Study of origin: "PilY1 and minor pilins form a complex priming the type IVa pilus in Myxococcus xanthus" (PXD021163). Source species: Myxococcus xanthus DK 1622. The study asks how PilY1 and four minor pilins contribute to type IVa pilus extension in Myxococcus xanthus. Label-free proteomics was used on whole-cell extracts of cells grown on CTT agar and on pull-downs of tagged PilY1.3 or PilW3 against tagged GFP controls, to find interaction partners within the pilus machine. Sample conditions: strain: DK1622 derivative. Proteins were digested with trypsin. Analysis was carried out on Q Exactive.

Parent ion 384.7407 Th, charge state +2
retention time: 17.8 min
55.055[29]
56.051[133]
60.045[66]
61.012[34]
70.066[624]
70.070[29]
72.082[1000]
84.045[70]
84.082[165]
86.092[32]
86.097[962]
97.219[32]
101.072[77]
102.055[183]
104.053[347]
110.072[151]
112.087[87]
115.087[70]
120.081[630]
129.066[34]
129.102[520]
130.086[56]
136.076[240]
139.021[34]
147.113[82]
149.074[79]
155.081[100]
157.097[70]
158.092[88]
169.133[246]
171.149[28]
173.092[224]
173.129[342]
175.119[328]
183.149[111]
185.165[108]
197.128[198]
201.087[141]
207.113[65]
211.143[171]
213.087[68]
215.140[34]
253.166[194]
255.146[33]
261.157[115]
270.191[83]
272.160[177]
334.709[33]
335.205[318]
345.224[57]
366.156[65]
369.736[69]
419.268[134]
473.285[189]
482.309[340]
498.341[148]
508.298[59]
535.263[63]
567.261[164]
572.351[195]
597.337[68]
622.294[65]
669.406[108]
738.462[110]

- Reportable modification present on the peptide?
  None to report.

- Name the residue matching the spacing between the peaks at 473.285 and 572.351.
  Observed 99.066, residue mass 99.068, matched to valine (V).

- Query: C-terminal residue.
  Arginine (R)

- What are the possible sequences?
  VPVQLGR - 99%

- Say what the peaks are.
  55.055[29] [n/a]
56.051[133] [n/a]
60.045[66] [n/a]
61.012[34] [n/a]
70.066[624] [immonium P]
70.070[29] [n/a]
72.082[1000] [immonium V]
84.045[70] [immonium Q-NH3]
84.082[165] [n/a]
86.092[32] [n/a]
86.097[962] [immonium L/I]
97.219[32] [n/a]
101.072[77] [immonium Q]
102.055[183] [n/a]
104.053[347] [n/a]
110.072[151] [n/a]
112.087[87] [immonium R-NH3]
115.087[70] [n/a]
120.081[630] [n/a]
129.066[34] [n/a]
129.102[520] [n/a]
130.086[56] [n/a]
136.076[240] [n/a]
139.021[34] [n/a]
147.113[82] [n/a]
149.074[79] [n/a]
155.081[100] [n/a]
157.097[70] [n/a]
158.092[88] [y1-NH3]
169.133[246] [a2]
171.149[28] [n/a]
173.092[224] [n/a]
173.129[342] [n/a]
175.119[328] [y1]
183.149[111] [n/a]
185.165[108] [n/a]
197.128[198] [b2]
201.087[141] [n/a]
207.113[65] [n/a]
211.143[171] [n/a]
213.087[68] [n/a]
215.140[34] [n/a]
253.166[194] [n/a]
255.146[33] [n/a]
261.157[115] [n/a]
270.191[83] [n/a]
272.160[177] [n/a]
334.709[33] [n/a]
335.205[318] [y6++]
345.224[57] [y3]
366.156[65] [n/a]
369.736[69] [n/a]
419.268[134] [n/a]
473.285[189] [y4]
482.309[340] [n/a]
498.341[148] [n/a]
508.298[59] [n/a]
535.263[63] [n/a]
567.261[164] [n/a]
572.351[195] [y5]
597.337[68] [n/a]
622.294[65] [n/a]
669.406[108] [y6]
738.462[110] [n/a]

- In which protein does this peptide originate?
  Efflux transporter, RND family, MFP subunit (MXAN_7147, Q1CWG3), residues 373 to 379.